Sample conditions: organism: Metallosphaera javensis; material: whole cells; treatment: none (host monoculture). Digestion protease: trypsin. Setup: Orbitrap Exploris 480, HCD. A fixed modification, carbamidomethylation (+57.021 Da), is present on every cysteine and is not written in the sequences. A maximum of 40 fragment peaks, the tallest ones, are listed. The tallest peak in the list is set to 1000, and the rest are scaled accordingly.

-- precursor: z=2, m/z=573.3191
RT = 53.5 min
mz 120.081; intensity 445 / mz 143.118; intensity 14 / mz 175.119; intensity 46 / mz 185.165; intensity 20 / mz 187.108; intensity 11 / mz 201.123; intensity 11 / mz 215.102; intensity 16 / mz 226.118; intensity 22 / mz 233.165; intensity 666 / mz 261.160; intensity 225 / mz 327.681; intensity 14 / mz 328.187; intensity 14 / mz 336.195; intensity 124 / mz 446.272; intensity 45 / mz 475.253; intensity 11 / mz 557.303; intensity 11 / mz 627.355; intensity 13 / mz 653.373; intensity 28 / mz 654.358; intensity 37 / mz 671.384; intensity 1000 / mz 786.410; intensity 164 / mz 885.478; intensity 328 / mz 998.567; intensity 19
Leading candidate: FIVDPQGTIR
Confidence: 99%
Residues the ladder does not order: P5-Q6, G7-I9
Explained peaks:
mz 120.081; intensity 445; annotation immonium F / mz 143.118; intensity 14; annotation unassigned / mz 175.119; intensity 46; annotation y1 / mz 185.165; intensity 20; annotation unassigned / mz 187.108; intensity 11; annotation internal-VD-CO / mz 201.123; intensity 11; annotation unassigned / mz 215.102; intensity 16; annotation internal-VD / mz 226.118; intensity 22; annotation internal-PQ / mz 233.165; intensity 666; annotation a2 / mz 261.160; intensity 225; annotation b2 / mz 327.681; intensity 14; annotation y6-NH3++ / mz 328.187; intensity 14; annotation internal-IVD / mz 336.195; intensity 124; annotation y6++ / mz 446.272; intensity 45; annotation y4 / mz 475.253; intensity 11; annotation b4 / mz 557.303; intensity 11; annotation y5-NH3 / mz 627.355; intensity 13; annotation unassigned / mz 653.373; intensity 28; annotation y6-H2O / mz 654.358; intensity 37; annotation y6-NH3 / mz 671.384; intensity 1000; annotation y6 / mz 786.410; intensity 164; annotation y7 / mz 885.478; intensity 328; annotation y8 / mz 998.567; intensity 19; annotation y9